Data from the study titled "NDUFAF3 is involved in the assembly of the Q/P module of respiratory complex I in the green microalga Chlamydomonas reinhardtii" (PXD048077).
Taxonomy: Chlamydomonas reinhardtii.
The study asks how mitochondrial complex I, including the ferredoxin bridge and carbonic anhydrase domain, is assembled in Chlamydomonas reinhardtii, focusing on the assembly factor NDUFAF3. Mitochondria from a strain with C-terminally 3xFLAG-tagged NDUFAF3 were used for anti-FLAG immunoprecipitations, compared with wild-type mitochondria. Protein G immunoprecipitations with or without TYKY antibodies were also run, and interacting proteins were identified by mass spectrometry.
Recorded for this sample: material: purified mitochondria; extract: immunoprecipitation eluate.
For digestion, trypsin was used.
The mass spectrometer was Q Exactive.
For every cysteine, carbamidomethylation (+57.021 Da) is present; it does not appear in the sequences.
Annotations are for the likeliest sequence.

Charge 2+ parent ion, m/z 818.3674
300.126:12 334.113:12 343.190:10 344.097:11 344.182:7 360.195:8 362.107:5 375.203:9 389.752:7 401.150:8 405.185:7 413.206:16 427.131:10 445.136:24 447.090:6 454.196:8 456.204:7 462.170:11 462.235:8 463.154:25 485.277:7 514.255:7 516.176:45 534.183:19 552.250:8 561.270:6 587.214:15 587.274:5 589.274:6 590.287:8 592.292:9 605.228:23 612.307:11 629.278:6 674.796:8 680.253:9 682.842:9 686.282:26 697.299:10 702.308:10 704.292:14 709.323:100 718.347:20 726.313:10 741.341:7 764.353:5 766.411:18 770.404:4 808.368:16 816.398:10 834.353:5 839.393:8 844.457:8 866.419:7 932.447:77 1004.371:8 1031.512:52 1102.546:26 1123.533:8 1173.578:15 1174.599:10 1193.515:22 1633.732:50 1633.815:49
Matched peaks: a3+ = 334.113, b3-H2O+ = 344.097, b3+ = 362.107, y3+ = 375.203, b4-H2O+ = 445.136, y4+ = 462.235, b4+ = 463.154, b5-H2O+ = 516.176, b5+ = 534.183, b6-H2O+ = 587.214, y5+ = 590.287, b6+ = 605.228, b7-H2O+ = 686.282, b7+ = 704.292, y6+ = 718.347, y8+ = 932.447, y9+ = 1031.512, y10+ = 1102.546, y11+ = 1173.578
First choice: DDMTAAVDVQQSEAR (prob. 0.99)
Mods: none | Calculated monoisotopic mass: 1634.7206 Da | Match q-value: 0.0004 | Species: Chlamydomonas reinhardtii | Precursor neutral mass: 1634.720 Da